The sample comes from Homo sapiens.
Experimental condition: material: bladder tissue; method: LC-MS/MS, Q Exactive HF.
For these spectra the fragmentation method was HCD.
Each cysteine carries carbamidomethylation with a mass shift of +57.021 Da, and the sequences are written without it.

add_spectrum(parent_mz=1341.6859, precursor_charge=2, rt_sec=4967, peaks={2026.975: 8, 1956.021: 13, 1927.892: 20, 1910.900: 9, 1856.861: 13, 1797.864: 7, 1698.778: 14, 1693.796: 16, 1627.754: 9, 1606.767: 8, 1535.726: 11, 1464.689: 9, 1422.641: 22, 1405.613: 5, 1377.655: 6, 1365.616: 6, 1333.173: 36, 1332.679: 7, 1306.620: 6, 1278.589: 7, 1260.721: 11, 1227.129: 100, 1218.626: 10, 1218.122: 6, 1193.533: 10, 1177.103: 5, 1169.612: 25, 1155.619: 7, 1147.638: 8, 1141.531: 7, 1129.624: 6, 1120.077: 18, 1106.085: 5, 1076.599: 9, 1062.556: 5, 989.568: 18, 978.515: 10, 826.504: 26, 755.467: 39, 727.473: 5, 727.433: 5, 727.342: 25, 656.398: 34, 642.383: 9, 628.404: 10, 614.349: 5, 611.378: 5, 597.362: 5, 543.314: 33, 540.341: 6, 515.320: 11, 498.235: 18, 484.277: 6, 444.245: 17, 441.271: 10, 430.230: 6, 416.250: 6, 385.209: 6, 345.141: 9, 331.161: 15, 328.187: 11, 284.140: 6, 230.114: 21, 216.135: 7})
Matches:
- SKDIVLVAYSALGSHREEPWVDPN [99%]
Modified residues: none
Molecular formula: C120H184N32O38
Precursor error: +4.6 ppm
Intensity explained: 83%
Backbone bonds with an ion: 18 of 23
Ion assignments:
ion	m/z
y2	230.11
y3	345.14
y6	727.34
y9	1141.53
y10	1278.59
y11	1365.62
y12	1422.64
y13	1535.73
y14	1606.77
y15	1693.80
y16	1856.86
y17	1927.89
y18	2026.98
b2	216.14
b3	331.16
b4	444.25
b5	543.31
b6	656.40
b7	755.47
b8	826.50
b9	989.57
b10	1076.60
b11	1147.64
b12	1260.72
b18	1956.02
b18++	978.52
b20++	1120.08
b21++	1169.61
b22++	1227.13
y12-NH3	1405.61
b11-H2O	1129.62
b22-H2O++	1218.12
a4	416.25
a5	515.32
a6	628.40
a7	727.47
parent-H2O++	1332.68
parent-NH3++	1333.17
internal PW	284.14
internal DIV	328.19
internal DIVL	441.27
internal PWVD	498.24
b22-H2O++ isotope	1218.63